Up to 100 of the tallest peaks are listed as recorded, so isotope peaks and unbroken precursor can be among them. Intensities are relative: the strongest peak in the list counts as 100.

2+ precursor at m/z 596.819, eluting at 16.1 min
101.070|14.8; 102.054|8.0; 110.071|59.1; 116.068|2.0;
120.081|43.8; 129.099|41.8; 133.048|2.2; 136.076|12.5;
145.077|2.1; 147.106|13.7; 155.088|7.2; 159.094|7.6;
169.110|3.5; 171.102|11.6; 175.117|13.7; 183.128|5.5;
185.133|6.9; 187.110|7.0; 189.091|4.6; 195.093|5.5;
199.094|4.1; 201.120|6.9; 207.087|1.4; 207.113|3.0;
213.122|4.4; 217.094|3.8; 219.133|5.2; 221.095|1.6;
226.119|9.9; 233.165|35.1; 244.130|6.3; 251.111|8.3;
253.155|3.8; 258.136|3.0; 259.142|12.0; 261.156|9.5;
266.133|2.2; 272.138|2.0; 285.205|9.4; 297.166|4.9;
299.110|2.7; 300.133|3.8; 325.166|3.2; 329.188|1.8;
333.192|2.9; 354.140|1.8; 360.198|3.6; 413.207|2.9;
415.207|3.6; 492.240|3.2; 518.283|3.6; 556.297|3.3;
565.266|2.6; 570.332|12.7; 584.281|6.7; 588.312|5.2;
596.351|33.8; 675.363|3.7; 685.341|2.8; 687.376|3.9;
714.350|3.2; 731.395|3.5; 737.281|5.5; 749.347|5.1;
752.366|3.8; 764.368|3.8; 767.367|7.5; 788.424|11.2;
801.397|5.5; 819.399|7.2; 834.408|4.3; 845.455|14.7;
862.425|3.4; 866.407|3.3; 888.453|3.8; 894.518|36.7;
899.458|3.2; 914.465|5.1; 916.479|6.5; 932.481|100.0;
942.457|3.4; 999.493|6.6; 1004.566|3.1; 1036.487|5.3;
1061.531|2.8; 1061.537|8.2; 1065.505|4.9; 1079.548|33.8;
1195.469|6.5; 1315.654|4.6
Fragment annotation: 219.133 y2; 518.283 y5; 788.424 y7; 845.455 y8; 932.481 y9; 1079.548 y10; 261.156 b2; 675.363 b6; 1061.537 b10; 201.120 y2-H2O; 914.465 y9-H2O; 233.165 a2; 588.312 parent-NH3(2+); 415.207 internal-SGNR; 120.081 immonium F
First choice: IFSGNRPTTSI
Estimated confidence: 0.99
Alternatives: none
Matched intensity: 35%; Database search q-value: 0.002; Precursor neutral mass: 1191.623 Da; Order taken from the database: N5-R6, P7-T9

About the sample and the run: The protease used was trypsin.